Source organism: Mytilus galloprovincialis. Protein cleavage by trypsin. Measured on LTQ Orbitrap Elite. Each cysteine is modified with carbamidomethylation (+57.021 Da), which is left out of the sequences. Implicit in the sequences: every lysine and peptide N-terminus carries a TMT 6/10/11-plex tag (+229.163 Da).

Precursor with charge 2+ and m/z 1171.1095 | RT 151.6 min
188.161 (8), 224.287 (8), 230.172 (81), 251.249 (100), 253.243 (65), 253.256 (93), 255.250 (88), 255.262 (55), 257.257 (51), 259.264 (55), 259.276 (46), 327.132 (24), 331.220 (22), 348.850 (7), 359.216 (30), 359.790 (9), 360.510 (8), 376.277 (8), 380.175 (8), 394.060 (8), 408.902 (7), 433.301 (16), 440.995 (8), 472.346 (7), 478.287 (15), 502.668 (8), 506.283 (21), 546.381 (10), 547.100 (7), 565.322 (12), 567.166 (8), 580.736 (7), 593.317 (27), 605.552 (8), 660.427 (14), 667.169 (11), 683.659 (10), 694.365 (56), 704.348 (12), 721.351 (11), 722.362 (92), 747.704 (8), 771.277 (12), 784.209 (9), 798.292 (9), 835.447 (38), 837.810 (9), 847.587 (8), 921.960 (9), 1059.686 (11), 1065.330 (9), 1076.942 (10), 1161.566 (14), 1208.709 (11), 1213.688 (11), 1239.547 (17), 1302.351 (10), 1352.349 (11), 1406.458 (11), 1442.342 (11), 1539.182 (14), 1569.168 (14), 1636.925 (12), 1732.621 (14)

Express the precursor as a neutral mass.
2340.204 Da, where the mass equals 2 times (m/z − 1.00728).

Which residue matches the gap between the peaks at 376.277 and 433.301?
Observed difference: 57.024. Matching residue: glycine (G). Residue mass: 57.021.

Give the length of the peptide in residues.
16 residues in total.

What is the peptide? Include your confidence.
EFSELPNDYEDLNLGK
ID confidence: 90%

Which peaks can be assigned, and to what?
722.362 -> b(4), 230.172 -> tag ion, 694.365 -> a(4), 835.447 -> b(5), 359.216 -> b(1), 593.317 -> b(3), 327.132 -> internal PND, 331.220 -> a(1), 506.283 -> b(2), 433.301 -> y(2), 478.287 -> a(2), 1161.566 -> b(8), 660.427 -> y(4), 704.348 -> b(4)-H2O, 565.322 -> a(3), 546.381 -> y(3), 376.277 -> y(1)

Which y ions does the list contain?
y1, y2, y3 and y4.